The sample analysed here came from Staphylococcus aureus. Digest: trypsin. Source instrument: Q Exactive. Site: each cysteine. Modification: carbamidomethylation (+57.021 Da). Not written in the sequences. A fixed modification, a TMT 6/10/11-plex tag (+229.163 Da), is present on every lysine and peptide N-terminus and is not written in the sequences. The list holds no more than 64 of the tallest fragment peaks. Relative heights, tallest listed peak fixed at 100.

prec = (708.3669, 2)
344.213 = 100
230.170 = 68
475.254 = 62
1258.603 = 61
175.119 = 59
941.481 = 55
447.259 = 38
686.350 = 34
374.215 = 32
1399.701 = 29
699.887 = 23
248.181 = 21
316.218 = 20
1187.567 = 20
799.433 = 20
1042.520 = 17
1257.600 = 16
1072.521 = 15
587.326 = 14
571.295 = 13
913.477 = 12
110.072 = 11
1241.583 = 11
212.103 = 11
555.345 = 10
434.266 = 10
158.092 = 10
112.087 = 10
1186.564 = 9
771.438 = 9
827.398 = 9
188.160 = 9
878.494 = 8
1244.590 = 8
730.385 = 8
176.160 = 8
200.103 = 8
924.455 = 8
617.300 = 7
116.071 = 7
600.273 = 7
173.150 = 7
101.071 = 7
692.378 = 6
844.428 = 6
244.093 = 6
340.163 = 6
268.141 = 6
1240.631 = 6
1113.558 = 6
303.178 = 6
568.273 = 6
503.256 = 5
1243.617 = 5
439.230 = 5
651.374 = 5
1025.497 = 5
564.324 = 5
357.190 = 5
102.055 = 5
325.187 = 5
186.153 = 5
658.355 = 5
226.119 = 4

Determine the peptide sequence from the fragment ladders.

From precursor m/z 708.3669 and charge 2+, the neutral mass comes to 1414.719 Da.

y series, read from the C-terminus, beginning at water plus a proton (19.018):
y1 175.119: +156.101 = R
y2 303.178: +128.059 = Q
y3 374.215: +71.037 = A
y4 503.256: +129.041 = E
y5 617.300: +114.044 = N
y6 730.385: +113.085 = L/I
y7 844.428: +114.043 = N
y8 941.481: +97.053 = P
y9 1072.521: +131.040 = M
From the last y ion to the intact peptide (MH+): 343.21 = N with the terminal +229.16

b ladder, starting at 1.007 for a proton, read from the N-terminus:
b1 344.213: +343.206 = N with the terminal +229.16
b2 475.254: +131.041 = M
b4 686.350: +211.096 = a mass that would fit N + P
b5 799.433: +113.083 = L/I
b6 913.477: +114.044 = N
b7 1042.520: +129.043 = E
b8 1113.558: +71.038 = A
Delta mass, final b ion to full peptide (MH+ minus water): 284.16 = a mass that would fit Q + R

Match: NMPNLNEAQR, calculated mass 1414.719 Da. The masses do not tell L from I, so that choice is not read from the ladders.

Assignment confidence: near certain
Fragment assignments: 175.119 [y1]; 303.178 [y2]; 374.215 [y3]; 503.256 [y4]; 617.300 [y5]; 730.385 [y6]; 844.428 [y7]; 941.481 [y8]; 1072.521 [y9]; 344.213 [b1]; 475.254 [b2]; 686.350 [b4]; 799.433 [b5]; 913.477 [b6]; 1042.520 [b7]; 1113.558 [b8]; 158.092 [y1-NH3]; 357.190 [y3-NH3]; 600.273 [y5-NH3]; 827.398 [y7-NH3]; 924.455 [y8-NH3]; 1025.497 [b7-NH3]; 316.218 [a1]; 447.259 [a2]; 658.355 [a4]; 771.438 [a5]; 200.103 [internal AQ]; 212.103 [internal PN]; 244.093 [internal NE]; 325.187 [internal PNL]; 439.230 [internal PNLN]; 568.273 [internal PNLNE]; 101.071 [Imm-Q]; 102.055 [Imm-E]; 112.087 [Imm-R-NH3]; 230.170 [cleaved tag]